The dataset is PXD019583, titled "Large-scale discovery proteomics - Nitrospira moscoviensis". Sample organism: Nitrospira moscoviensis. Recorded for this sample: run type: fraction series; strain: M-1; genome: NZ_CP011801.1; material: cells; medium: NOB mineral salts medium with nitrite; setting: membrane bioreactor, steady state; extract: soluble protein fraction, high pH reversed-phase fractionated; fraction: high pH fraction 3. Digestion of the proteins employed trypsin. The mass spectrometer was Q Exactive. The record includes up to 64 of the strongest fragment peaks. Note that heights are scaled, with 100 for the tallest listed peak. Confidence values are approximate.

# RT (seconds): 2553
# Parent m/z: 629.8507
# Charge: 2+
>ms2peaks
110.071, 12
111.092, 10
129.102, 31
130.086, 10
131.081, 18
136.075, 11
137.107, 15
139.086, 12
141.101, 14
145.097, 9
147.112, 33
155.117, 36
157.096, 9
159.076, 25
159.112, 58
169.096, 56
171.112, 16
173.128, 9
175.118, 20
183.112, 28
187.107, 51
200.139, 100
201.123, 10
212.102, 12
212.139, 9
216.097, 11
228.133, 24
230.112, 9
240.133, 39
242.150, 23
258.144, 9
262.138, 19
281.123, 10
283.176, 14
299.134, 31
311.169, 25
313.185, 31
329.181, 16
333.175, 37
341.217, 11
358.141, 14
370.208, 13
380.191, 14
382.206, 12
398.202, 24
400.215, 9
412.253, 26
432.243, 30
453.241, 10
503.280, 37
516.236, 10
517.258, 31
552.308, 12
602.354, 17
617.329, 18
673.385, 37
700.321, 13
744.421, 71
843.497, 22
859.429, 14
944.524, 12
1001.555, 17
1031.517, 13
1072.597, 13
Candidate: VSAGTVAAVAVADK (prob. 99%)
Share of listed intensity explained: 56%
Cleavages seen: 10 of 13
Peak identities: 129.102 [y1-H2O], 130.086 [y1-NH3], 131.081 [internal SA-CO], 147.112 [y1], 159.076 [internal SA], 159.112 [a2], 169.096 [b2-H2O], 171.112 [internal VA], 173.128 [internal TV-CO], 183.112 [internal TV-H2O], 187.107 [b2], 201.123 [internal TV], 212.102 [internal AGT-H2O], 216.097 [internal SAG], 230.112 [internal AGT], 240.133 [b3-H2O], 242.150 [internal VAA], 258.144 [b3], 262.138 [y2], 313.185 [internal AAVA], 333.175 [y3], 341.217 [internal VAAV], 398.202 [b5-H2O], 432.243 [y4], 503.280 [y5], 673.385 [y7], 744.421 [y8], 843.497 [y9], 1001.555 [y11], 1072.597 [y12]
Likely also present: NITAGANPMEIK, charge 2, m/z 629.82; its peaks: 228.133 [b2], 329.181 [b3], 400.215 [b4], 617.329 [y5], 859.429 [y8], 1031.517 [y10]